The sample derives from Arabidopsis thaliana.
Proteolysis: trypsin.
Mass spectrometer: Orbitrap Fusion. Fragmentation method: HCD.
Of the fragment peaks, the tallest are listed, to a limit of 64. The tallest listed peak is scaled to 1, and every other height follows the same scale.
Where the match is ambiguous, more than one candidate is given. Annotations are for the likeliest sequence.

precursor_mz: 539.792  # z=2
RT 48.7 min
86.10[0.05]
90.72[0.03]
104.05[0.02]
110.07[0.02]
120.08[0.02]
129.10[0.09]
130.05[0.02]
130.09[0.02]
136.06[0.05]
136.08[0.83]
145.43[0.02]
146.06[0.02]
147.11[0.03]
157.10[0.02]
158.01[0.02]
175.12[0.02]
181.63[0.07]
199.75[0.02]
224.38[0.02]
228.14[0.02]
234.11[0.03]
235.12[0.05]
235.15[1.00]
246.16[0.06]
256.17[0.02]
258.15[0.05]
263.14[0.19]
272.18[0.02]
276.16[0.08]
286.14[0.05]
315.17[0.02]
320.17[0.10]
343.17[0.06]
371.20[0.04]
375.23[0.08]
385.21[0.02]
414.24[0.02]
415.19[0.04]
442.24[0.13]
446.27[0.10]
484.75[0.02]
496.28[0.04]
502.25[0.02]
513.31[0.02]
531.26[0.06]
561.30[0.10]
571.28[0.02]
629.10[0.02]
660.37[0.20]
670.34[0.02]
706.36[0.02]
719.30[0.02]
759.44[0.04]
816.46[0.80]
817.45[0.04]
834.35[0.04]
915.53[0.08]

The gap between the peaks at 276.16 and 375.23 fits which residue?
The residue mass of valine (V) is 99.07, which matches the gap of 99.07.

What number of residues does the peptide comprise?
The peptide has 10 residues.

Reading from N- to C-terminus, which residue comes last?
It is lysine (K).

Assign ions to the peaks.
147.11 y1 +K; 276.16 y2 +E; 375.23 y3 +V; 446.27 y4 +A; 561.30 y5 +D; 660.37 y6 +V; 759.44 y7 +V; 816.46 y8 +G; 915.53 y9 +V; 263.14 b2 +YV; 320.17 b3 +G; 129.10 y1-18; 130.09 y1-17; 258.15 y2-18; 235.15 a2; 157.10 internal-VG; 256.17 internal-VGV; 286.14 internal-VDA; 371.20 internal-GVVD; 415.19 internal-DAVE; 136.08 Y immonium

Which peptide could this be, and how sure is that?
{"YVGVVDAVEK": "99%"}

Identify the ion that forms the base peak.
m/z 235.15 is assigned as a2, that is, the first 2 residues (YV), charge 1+, minus CO.

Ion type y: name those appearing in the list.
y1, y2, y3, y4, y5, y6, y7, y8 and y9.